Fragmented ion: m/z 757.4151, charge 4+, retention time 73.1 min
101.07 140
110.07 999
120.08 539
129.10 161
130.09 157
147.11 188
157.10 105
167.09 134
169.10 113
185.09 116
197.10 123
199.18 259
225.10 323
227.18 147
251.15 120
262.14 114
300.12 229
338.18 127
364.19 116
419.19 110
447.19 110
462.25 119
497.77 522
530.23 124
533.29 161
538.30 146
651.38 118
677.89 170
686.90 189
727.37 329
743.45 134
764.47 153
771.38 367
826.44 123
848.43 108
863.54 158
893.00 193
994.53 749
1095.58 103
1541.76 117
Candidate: LLSHSLLVTLASHLPSDFTPAVH(+57.02)ASLDK
Confidence: very likely, 90%
Modifications: carbamidomethylation on H23; Calculated monoisotopic mass: 3025.6237 Da; Mass error: +2.5 ppm; Explained intensity: 93%; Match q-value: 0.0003; Precursor neutral mass: 3025.631 Da; Residues the ladder does not order: S3-S5, T9-H13, P15-D17, P20-A21, S25-L26
Assigned peaks: 147.11 (y1), 262.14 (y2), 462.25 (y4), 533.29 (y5), 727.37 (y6), 364.19 (y6^2), 826.44 (y7), 994.53 (y9), 497.77 (y9^2), 1095.58 (y10), 1541.76 (y14), 771.38 (y14^2), 227.18 (b2), 538.30 (b5), 651.38 (b6), 764.47 (b7), 863.54 (b8), 686.90 (b13^2), 743.45 (b14^2), 893.00 (b17^2), 129.10 (y1-18), 130.09 (y1-17), 677.89 (b13-18^2), 199.18 (a2), 157.10 (internal PS-28), 169.10 (internal PA), 185.09 (internal PS), 197.10 (internal SH-28), 225.10 (internal SH), 251.15 (internal HL), 300.12 (internal PSD), 338.18 (internal LSH), 447.19 (internal PSDF), 110.07 (imm H), 120.08 (imm F)

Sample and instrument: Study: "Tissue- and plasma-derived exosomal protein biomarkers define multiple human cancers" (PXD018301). Species in the dataset: Homo sapiens and Mus musculus. Sample conditions: strain: 4T1 (breast cancer cell line); material: exosomes from cell culture supernatant; extract: sequential ultracentrifugation, tryptic digest. The digestion used trypsin. MS/MS fragmentation: HCD.